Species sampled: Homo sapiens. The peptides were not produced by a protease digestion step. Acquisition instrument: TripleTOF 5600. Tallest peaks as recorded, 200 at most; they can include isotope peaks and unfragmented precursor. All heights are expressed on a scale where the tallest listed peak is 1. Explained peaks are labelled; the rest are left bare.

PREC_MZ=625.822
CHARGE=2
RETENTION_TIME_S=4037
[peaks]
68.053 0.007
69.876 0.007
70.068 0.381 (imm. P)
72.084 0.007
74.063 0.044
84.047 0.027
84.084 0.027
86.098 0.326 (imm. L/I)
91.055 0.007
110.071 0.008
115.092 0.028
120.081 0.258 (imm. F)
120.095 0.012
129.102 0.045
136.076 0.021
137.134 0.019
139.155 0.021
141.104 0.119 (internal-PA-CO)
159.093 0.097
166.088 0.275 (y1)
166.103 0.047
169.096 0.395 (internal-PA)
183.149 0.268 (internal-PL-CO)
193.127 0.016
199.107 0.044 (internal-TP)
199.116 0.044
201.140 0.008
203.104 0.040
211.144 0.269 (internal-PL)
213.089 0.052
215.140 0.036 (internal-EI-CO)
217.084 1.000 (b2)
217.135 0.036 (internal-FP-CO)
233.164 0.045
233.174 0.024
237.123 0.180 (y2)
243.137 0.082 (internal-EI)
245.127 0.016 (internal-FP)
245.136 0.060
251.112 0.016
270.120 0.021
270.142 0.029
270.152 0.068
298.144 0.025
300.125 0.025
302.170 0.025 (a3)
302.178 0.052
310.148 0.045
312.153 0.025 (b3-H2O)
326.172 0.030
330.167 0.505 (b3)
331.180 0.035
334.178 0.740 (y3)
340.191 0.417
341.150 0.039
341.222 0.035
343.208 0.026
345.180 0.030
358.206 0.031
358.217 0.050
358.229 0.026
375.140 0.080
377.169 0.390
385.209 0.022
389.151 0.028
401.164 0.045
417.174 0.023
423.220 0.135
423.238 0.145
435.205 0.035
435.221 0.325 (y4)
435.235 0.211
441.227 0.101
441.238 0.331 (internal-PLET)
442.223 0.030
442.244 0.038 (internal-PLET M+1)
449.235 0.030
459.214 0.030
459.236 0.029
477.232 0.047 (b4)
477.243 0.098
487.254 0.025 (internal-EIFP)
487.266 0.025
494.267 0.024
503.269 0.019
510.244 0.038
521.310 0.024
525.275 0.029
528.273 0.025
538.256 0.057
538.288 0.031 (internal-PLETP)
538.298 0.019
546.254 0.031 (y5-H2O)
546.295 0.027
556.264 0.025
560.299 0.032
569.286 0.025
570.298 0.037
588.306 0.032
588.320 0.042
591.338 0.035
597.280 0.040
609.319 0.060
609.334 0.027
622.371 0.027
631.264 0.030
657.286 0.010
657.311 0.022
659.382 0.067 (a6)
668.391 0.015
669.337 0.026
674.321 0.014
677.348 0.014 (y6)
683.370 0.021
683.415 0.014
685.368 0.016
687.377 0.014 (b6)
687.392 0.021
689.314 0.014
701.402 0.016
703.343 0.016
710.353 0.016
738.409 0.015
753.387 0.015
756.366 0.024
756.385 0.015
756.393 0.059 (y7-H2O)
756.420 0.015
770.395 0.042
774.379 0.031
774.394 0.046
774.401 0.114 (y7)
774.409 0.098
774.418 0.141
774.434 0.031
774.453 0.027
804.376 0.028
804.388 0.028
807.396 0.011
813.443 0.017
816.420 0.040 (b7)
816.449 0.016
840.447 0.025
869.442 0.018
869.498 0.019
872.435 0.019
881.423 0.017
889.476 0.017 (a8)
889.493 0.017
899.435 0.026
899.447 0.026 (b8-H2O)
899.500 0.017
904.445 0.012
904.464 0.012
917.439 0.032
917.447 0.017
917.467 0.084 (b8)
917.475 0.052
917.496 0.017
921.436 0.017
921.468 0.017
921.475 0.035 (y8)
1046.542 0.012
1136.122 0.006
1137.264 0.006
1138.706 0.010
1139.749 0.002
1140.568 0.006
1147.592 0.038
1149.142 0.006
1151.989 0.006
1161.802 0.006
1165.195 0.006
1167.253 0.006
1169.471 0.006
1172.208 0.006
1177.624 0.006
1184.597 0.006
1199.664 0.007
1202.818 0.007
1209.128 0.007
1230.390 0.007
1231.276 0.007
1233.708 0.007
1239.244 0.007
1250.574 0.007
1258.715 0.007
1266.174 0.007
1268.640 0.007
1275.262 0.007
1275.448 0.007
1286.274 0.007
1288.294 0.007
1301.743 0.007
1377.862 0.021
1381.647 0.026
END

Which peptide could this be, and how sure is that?
SEIFPLETPAF 99%